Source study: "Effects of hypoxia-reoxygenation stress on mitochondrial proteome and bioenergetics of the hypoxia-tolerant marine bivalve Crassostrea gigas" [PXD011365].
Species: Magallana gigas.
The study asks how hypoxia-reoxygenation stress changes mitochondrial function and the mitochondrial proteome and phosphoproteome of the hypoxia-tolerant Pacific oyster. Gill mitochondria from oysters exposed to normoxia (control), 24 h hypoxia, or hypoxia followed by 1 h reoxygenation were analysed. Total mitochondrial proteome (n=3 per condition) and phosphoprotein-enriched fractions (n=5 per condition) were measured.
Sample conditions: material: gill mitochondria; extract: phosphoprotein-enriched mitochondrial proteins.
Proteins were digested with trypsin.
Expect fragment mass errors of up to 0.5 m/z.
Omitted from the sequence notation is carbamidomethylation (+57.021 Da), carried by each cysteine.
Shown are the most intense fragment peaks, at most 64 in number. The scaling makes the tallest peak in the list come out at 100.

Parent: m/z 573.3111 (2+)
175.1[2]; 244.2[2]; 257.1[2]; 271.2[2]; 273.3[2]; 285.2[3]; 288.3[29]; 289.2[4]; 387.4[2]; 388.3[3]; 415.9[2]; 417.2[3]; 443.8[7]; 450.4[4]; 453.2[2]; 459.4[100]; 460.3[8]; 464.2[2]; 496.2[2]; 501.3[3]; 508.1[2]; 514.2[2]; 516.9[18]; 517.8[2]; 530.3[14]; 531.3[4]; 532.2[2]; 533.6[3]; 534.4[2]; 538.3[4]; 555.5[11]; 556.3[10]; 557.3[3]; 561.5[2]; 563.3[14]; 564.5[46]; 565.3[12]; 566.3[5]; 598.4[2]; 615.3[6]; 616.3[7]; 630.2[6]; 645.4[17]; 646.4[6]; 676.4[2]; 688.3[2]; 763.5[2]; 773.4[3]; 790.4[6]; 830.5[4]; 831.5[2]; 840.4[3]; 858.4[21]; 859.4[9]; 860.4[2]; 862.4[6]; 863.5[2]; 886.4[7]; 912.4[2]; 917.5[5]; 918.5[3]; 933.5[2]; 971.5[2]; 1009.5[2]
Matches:
1. LDSGKDLEIR (99%)
Mods: none | Theoretical neutral mass: 1144.6088 Da | Error: -1.0 ppm | Explained intensity: 64% | Order not shown by the fragments: none
Annotation: 459.4: y8^2 | 564.5: prec-18^2 | 288.3: y2 | 858.4: b8 | 516.9: y9^2 | 645.4: y5 | 530.3: y4 | 859.4: b8 M+1 | 616.3: b6 | 646.4: y5 M+1 | 917.5: y8 | 531.3: y4 M+1 | 773.4: y6 | 501.3: b5 | 417.2: y3 | 918.5: y8 M+1 | 840.4: b8-18 | 415.9: y7^2 | 598.4: b6-18 | 971.5: b9 | 175.1: y1